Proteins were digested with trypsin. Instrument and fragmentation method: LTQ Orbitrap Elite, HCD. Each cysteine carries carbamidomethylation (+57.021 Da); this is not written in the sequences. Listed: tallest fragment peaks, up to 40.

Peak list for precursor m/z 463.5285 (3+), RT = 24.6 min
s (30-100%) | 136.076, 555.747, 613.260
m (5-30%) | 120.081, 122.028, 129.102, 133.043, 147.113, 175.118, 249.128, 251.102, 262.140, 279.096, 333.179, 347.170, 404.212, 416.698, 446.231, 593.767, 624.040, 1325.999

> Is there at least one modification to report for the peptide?
No, there is none to report.

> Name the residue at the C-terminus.
Arginine, symbol R.

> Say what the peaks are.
{"136.076": "imm. Y", "175.118": "y1", "251.102": "a2", "279.096": "b2", "347.170": "y3", "416.698": "y7^2", "446.231": "y4", "555.747": "y9^2", "613.260": "y10^2"}

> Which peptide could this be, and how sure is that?
YDYDRDDVGDR
Probability: 99%

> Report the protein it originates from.
Thrombospondin-1 (THBS1, P07996), residues 763 to 773.

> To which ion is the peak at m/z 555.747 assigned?
Peak m/z 555.747 -> y9^2: the last 9 residues (YDRDDVGDR), charge 2+.